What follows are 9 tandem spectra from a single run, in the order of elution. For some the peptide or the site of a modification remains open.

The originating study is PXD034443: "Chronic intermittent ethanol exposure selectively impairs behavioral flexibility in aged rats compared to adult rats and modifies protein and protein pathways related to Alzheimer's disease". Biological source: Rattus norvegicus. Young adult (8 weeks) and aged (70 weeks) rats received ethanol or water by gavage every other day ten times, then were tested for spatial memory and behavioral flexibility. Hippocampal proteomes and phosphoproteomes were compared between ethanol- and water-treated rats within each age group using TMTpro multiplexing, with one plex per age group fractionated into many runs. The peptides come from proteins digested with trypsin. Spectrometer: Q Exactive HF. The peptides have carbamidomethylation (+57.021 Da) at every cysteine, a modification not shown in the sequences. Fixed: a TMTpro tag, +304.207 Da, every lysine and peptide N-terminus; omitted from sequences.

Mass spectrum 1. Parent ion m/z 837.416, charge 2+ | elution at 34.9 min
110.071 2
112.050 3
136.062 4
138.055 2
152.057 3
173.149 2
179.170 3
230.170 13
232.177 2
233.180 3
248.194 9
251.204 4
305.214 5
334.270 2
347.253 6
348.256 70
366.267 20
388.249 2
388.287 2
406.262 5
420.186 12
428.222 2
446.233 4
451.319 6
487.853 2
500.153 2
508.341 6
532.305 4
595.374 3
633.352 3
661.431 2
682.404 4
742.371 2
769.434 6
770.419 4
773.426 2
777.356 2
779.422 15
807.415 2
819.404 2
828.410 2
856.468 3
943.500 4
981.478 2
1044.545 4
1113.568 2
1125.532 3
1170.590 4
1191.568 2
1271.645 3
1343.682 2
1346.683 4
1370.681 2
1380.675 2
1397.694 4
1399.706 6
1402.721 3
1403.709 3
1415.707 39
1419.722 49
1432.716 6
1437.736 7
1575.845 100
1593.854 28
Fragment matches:
305.214  tag ion
406.262  b1
451.319  y1
508.341  y2
532.305  b3-H3PO4
595.374  y3
633.352  b4-H3PO4
682.404  y4
769.434  y5
807.415  b6-H3PO4
828.410  precursor-H2O^2
856.468  y6
943.500  y7
981.478  b8-H3PO4
1044.545  y8
1113.568  y9-H3PO4
1125.532  b10-H3PO4
1170.590  y10-H3PO4
Best match: TGS(+79.97)TSSSSSGK (confidence 0.90)
Monoisotopic mass: 1672.8166 Da
Explained intensity: 13%
Backbone bonds with an ion: 9 of 10
Residues the ladder does not order: G2-S3

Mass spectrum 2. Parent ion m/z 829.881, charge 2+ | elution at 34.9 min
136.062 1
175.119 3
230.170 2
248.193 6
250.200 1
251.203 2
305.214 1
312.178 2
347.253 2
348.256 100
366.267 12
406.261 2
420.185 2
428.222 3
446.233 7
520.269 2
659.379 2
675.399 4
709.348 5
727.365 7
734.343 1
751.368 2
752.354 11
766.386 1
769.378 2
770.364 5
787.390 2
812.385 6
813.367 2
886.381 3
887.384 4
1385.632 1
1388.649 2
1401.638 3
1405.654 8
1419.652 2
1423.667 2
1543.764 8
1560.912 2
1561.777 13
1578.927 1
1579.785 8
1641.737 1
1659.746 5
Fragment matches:
175.119  y1
305.214  tag ion
312.178  y2
406.261  b1
675.399  b4-H3PO4
886.381  y7
Best match: TISS(+79.97)PTSCEHR (confidence 0.70); or TIS(+79.97)SPTSCEHR (confidence 0.20)

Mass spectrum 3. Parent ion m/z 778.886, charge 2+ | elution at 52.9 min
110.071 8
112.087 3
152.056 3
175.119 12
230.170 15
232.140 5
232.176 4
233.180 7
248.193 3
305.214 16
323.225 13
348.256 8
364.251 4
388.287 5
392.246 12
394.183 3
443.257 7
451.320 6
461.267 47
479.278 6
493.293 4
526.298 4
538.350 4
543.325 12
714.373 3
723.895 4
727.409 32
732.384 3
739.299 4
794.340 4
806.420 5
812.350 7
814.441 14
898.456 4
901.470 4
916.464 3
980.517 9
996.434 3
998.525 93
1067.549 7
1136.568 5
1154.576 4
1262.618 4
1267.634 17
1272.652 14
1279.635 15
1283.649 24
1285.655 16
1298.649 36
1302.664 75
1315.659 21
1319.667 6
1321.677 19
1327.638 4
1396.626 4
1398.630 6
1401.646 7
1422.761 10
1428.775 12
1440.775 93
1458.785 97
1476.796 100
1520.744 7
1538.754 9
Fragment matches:
112.087  imm. R-NH3
175.119  y1
232.140  y2
305.214  tag ion
364.251  a1
392.246  b1
461.267  b2-H3PO4
526.298  y5-NH3
543.325  y5
727.409  y7
732.384  b5-H3PO4
812.350  b5-H2O
814.441  y8
901.470  y9
916.464  b7-H3PO4
980.517  y10-H2O
996.434  b7-H2O
998.525  y10
1067.549  y11-H3PO4
Best match: SS(+79.97)PSSPSPTLGR (confidence 0.99)
Monoisotopic mass: 1555.7568 Da
Explained intensity: 28%
Backbone bonds with an ion: 8 of 11
Residues the ladder does not order: P6-S7, P8-L10

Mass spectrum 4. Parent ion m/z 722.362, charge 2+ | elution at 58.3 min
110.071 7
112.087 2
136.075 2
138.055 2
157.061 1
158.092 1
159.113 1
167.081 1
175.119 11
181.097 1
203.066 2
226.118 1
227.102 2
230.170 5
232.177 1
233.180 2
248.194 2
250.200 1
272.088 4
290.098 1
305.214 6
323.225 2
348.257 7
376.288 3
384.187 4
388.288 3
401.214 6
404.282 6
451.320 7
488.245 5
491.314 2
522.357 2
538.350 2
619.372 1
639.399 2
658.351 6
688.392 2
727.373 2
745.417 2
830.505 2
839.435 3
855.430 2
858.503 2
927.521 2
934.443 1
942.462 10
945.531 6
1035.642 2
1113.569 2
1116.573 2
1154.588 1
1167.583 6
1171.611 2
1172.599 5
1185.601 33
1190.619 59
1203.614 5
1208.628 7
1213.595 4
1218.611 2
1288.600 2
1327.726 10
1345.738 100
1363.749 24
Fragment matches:
112.087  imm. R-NH3
158.092  y1-NH3
175.119  y1
305.214  tag ion
376.288  a1
384.187  y3-NH3
401.214  y3
404.282  b1
488.245  y4
491.314  b2
619.372  b3
658.351  y6
688.392  b4-H3PO4
727.373  y7-H3PO4
745.417  b5-H3PO4
855.430  y8-H3PO4
858.503  b6-H3PO4
942.462  y9-H3PO4
945.531  b7-H3PO4
Best match: VSQS(+79.97)GLSPER (confidence 0.99)
Monoisotopic mass: 1442.7091 Da
Explained intensity: 19%
Backbone bonds with an ion: 7 of 9
Residues the ladder does not order: G5-L6, P8-E9

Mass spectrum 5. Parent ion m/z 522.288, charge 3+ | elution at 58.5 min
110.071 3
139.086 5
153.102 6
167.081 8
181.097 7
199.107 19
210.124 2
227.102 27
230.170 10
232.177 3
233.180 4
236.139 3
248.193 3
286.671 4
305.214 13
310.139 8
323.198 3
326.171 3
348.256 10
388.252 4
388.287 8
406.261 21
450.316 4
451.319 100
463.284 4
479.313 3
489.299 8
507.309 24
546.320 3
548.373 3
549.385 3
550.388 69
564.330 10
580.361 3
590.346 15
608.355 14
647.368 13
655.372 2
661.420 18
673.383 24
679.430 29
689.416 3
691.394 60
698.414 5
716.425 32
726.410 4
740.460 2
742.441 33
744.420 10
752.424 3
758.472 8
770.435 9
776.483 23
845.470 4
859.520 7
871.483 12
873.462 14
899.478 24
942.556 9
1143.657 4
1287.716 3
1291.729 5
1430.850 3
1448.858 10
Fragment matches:
199.107  int PE-CO
227.102  int PE
305.214  tag ion
326.171  int PEV
406.261  b1
451.319  y1
479.313  a2
489.299  b2-H2O
507.309  b2
550.388  y2
580.361  a3
590.346  b3-H2O
608.355  b3
661.420  y3-H2O
679.430  y3
691.394  b4-H3PO4
758.472  y4-H2O
776.483  y4
859.520  y5-H3PO4
Best match: TTTT(+79.97)PEVK (confidence 0.98)
Monoisotopic mass: 1563.8406 Da
Explained intensity: 57%
Backbone bonds with an ion: 7 of 7
Residues the ladder does not order: none

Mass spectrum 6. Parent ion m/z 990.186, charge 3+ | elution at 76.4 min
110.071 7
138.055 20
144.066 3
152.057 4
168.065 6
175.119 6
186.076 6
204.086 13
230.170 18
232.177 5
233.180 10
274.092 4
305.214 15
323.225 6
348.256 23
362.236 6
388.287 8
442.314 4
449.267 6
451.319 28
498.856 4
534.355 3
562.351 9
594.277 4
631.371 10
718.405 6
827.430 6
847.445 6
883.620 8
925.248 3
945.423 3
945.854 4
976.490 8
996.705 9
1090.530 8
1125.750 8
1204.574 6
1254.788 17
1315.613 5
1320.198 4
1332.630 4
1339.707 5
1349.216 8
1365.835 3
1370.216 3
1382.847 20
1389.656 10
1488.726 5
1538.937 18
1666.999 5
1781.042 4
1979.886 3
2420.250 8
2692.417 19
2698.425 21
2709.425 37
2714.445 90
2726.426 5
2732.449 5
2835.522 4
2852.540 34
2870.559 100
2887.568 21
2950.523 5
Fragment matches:
305.214  tag ion
362.236  b1
442.314  y2^2
449.267  b2
451.319  y1
498.856  y3^2
534.355  a3
562.351  b3
631.371  b4-H3PO4
718.405  b5-H3PO4
847.445  b6-H3PO4
883.620  y2
945.423  b6
976.490  b7-H3PO4
996.705  y3
1090.530  b8-H3PO4
1125.750  y4
1204.574  b9-H3PO4
1254.788  y5
1332.630  b10-H3PO4
1382.847  y6
1389.656  b11-H3PO4
1488.726  b12-H3PO4
1538.937  y8
1666.999  y9
1781.042  y10
2420.250  b17-H3PO4
Best match: GSLS(+79.97)SEENNQGVQEELKK (confidence 0.70); or GSLSS(+79.97)EENNQGVQEELKK (confidence 0.30)

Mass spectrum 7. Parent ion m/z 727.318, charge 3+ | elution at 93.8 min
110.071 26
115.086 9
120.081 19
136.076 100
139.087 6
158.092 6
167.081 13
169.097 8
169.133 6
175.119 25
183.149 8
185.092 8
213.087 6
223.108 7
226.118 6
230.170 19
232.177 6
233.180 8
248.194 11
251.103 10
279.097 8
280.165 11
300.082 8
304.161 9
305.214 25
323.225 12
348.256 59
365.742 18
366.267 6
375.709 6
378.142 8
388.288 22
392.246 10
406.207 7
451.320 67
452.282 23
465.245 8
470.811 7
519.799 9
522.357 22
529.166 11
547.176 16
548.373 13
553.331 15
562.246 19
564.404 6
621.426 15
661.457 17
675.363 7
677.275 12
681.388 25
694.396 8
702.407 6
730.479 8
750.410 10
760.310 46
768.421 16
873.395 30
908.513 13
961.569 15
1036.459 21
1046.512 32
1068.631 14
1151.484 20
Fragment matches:
120.081  imm. F
136.076  imm. Y
158.092  y1-NH3
175.119  y1
223.108  int SY-CO
251.103  int SY
279.097  int YD
304.161  y2
305.214  tag ion
452.282  b1
553.331  b2
562.246  y4
677.275  y5
681.388  b3
750.410  b4-H2O
760.310  y6-H3PO4
768.421  b4
873.395  y7-H3PO4
1036.459  y8-H3PO4
1046.512  b6
1151.484  y9-H3PO4
Best match: FTQSYDYLT(+79.97)DEEER (confidence 0.99)
Monoisotopic mass: 2178.9319 Da
Explained intensity: 45%
Backbone bonds with an ion: 9 of 13
Residues the ladder does not order: Y5-D6, Y7-T9

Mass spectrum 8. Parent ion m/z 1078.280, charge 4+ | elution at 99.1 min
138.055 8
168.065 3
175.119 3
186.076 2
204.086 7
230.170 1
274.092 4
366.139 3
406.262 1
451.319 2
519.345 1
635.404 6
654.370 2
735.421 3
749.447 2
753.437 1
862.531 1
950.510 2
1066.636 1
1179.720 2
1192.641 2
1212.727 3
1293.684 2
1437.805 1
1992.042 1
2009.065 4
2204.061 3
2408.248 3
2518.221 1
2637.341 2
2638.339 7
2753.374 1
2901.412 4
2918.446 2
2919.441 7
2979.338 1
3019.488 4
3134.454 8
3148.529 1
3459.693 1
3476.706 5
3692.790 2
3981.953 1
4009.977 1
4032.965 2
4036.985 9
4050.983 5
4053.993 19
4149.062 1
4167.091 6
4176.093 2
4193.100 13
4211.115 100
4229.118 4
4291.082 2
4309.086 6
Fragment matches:
175.119  y1
406.262  b1
519.345  b2
654.370  y5
735.421  b4
753.437  y6
950.510  b6
1066.636  y9
1179.720  y10
1192.641  b8
1293.684  b9
1437.805  y12
1992.042  y17-NH3
2009.065  y17
2204.061  b17-H3PO4
2408.248  y20
2518.221  b20-H3PO4
2638.339  y22
2753.374  y23
2919.441  y25-H3PO4
3459.693  b28-H3PO4
Best match: TITDTNLETPS(+79.97)DTERQDQSVQEEELTLVVPRPER (confidence 0.90)
Monoisotopic mass: 4309.0923 Da
Explained intensity: 17%
Backbone bonds with an ion: 16 of 33
Residues the ladder does not order: T3-D4, T5-N6, L7-E8, P10-S11, T13-E14, R15-D17, Q18-E22, T26-V28, P30-E33

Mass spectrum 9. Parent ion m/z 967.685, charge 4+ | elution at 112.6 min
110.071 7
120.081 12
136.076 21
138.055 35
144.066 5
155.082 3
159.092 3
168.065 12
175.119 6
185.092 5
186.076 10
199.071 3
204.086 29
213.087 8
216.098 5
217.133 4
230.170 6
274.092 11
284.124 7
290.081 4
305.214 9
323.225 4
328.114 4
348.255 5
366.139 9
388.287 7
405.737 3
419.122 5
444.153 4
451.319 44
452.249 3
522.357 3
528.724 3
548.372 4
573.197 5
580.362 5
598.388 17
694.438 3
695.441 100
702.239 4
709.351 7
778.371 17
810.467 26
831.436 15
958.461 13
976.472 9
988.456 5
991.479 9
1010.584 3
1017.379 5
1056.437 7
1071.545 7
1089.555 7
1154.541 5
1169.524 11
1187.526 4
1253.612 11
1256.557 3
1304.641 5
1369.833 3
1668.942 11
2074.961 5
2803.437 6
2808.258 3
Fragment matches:
120.081  imm. F
136.076  imm. Y
185.092  int DP-CO
213.087  int DP
216.098  int SQ
284.124  int PDA
290.081  int CE
305.214  tag ion
328.114  int DPD
405.737  y4^2
419.122  int CEE
444.153  int PDAC
451.319  y1
452.249  b1
573.197  int PDACE
598.388  y2
695.441  y3
702.239  int PDACEE
709.351  b3
778.371  b4-H3PO4
810.467  y4
976.472  b6-H3PO4
1010.584  y6
1056.437  b6-H2O
1089.555  b7-H3PO4
1169.524  y17^2
1187.526  b7
1256.557  b8-H2O
1304.641  b9-H3PO4
Best match: M(+15.99)QES(+79.97)PTLSQQSYNFDPDACEESLDPFK (confidence 0.90)
Monoisotopic mass: 3866.7189 Da
Explained intensity: 57%
Backbone bonds with an ion: 9 of 26
Residues the ladder does not order: Q2-E3, S4-L7, S8-Q10, S11-E21, S22-L23